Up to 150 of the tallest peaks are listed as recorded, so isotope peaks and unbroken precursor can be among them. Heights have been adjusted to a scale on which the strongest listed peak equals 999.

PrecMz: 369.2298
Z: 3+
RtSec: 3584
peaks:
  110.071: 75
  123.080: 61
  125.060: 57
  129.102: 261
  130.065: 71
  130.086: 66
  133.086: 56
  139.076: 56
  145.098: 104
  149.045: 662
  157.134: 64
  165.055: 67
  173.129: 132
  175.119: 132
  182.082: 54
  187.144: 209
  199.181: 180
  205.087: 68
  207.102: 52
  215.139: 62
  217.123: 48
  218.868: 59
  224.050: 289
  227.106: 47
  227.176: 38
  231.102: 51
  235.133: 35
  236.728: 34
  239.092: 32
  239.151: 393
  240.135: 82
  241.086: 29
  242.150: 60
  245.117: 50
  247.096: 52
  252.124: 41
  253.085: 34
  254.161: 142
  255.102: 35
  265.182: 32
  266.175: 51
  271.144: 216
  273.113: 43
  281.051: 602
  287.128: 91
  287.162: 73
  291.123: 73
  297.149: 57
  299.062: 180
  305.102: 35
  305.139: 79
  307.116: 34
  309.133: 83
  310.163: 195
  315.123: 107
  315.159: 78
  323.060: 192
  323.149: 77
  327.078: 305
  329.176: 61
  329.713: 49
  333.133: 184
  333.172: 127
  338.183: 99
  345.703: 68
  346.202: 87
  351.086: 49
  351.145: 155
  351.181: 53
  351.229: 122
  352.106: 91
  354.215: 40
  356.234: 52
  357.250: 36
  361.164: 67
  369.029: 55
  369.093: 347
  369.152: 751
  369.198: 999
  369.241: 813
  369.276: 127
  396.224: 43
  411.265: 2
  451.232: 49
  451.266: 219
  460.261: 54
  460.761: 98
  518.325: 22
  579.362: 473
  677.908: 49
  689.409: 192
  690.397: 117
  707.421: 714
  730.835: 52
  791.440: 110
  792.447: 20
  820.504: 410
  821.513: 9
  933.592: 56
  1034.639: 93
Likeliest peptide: ATLIQKIYR, probable; else LATIQKLRY, outside chance
More than one sequence is compatible with the scan.
Modified residues: none | Calculated mass: 1104.6655 Da | Precursor mass error: +1.8 ppm | Neutral mass: 1104.668 Da | Residues the ladder does not order: none
What each peak is (top candidate): 145.098 = a2, 175.119 = y1, 338.183 = y2, 345.703 = y5-NH3(2+), 354.215 = y5(2+), 451.266 = y3, 579.362 = y4, 690.397 = y5-NH3, 707.421 = y5, 820.504 = y6, 821.513 = y6+i, 933.592 = y7, 1034.639 = y8

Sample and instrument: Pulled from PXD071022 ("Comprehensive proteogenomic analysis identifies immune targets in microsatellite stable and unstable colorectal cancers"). The sample was taken from Homo sapiens. Conditions of this sample: material: primary tumor tissue (colon); clinical group: colorectal adenocarcinoma; extract: HLA class I peptides (W6/32 immunoprecipitation). Peptides analyzed as is, no protease digest. The mass spectrometer was Orbitrap Ascend.